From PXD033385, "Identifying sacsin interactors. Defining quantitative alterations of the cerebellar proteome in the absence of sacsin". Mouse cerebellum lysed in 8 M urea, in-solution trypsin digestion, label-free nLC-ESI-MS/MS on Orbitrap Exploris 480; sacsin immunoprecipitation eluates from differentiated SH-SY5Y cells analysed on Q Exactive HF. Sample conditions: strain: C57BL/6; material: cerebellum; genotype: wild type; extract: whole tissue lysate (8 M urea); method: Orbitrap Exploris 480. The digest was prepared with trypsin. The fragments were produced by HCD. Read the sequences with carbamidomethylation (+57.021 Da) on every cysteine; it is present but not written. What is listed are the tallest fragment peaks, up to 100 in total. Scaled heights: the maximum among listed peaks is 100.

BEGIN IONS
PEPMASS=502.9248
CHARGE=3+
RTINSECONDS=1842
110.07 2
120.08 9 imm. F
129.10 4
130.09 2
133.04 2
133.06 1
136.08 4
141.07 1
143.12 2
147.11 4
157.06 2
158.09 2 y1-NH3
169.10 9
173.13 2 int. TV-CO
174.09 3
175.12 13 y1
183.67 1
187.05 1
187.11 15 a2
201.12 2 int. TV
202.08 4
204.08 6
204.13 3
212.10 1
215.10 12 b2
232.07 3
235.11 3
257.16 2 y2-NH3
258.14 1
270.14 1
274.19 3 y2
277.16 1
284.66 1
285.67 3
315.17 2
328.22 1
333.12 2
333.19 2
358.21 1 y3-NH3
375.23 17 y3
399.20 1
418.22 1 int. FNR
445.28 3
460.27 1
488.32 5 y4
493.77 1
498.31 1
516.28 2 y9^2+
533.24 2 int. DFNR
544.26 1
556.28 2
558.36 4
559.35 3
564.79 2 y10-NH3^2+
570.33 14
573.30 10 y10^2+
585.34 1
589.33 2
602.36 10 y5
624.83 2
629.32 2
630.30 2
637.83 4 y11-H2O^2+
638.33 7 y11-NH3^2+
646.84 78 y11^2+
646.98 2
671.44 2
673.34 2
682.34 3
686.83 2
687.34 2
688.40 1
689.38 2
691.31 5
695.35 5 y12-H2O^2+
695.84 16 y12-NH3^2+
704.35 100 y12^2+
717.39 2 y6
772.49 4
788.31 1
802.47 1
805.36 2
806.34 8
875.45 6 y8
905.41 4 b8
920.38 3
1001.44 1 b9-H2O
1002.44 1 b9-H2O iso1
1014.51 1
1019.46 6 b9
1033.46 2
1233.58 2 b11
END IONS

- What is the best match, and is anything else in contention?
    VDFNRGTDNITVR, probability 99%

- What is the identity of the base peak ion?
  The identity of the m/z 704.35 peak is y12^2+: the last 12 residues (DFNRGTDNITVR), charge 2+.